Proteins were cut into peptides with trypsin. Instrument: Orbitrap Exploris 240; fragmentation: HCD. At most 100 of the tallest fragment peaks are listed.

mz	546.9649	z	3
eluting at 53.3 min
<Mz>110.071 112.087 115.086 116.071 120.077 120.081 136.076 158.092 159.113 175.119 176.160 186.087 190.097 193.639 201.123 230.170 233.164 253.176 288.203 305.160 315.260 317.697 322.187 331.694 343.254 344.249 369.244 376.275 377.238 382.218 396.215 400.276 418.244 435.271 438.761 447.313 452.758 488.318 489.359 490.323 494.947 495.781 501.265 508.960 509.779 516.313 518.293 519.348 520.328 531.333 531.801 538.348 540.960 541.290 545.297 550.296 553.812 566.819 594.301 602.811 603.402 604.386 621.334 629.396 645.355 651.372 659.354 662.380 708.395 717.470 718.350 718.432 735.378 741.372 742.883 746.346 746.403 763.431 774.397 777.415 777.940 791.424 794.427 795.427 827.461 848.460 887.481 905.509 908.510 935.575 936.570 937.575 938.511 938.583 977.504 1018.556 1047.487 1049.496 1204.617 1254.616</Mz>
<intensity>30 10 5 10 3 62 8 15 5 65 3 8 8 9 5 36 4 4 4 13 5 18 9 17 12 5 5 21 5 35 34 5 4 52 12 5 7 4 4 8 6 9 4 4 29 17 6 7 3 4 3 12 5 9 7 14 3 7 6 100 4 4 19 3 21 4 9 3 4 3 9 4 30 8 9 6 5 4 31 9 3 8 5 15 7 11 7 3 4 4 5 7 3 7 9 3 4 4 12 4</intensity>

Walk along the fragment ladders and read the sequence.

A neutral mass of 1637.873 Da follows from the precursor at m/z 546.9649 with charge 3+.

The y ladder begins at 19.018 (water plus a proton) and is read from the C-terminus:
y1 175.119: +156.101 = R
y2 322.187: +147.068 = F
y3 435.271: +113.084 = L/I
y4 550.296: +115.025 = D
y5 621.334: +71.038 = A
y6 735.378: +114.044 = N
y7 848.460: +113.082 = L/I
y8 977.504: +129.044 = E
Last y -> MH+ (whole peptide): 661.38 = a gap, left open

b ladder as read from the N-terminus, with a proton (1.007) as the base:
b 662.380: +661.373 = a gap, left open
b 791.424: +129.044 = E
b 1018.556: +227.132 = maybe A + R, or L/I + N, or Q + V; order not shown
b 1204.617: +186.061 = maybe W, or A + D, or E + G; order not shown
What remains between the final b ion and the whole peptide (MH+, less water)? 416.25 = a gap, left open

Together the steps give [661.373]ELNADLFR, with each open stretch written as its mass. L = Leu or Ile.

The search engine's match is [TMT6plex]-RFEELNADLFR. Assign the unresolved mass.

661.373 = [TMT6plex]-RFE (calculated 661.375)
The whole peptide comes to 1637.873 Da, against 1637.873 measured.

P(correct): 99%
Annotated peaks:
112.087: imm(R-NH3)
120.081: imm(F)
158.092: y1-NH3
175.119: y1
186.087: int. NA
193.639: b1 2+
230.170: whole tag
305.160: y2-NH3
322.187: y2
331.694: b3 2+
396.215: b4 2+
418.244: y3-NH3
435.271: y3
452.758: b5 2+
501.265: b6-NH3 2+
509.779: b6 2+
516.313: b2-NH3
540.960: p-H2O 3+
541.290: p-NH3 3+
545.297: b7 2+
550.296: y4
594.301: b8-NH3 2+
602.811: b8 2+
621.334: y5
645.355: b3-NH3
659.354: b9 2+
662.380: b3
718.350: y6-NH3
735.378: y6
763.431: a4
774.397: b4-NH3
791.424: b4
848.460: y7
887.481: b5-NH3
977.504: y8
1018.556: b6
1204.617: b8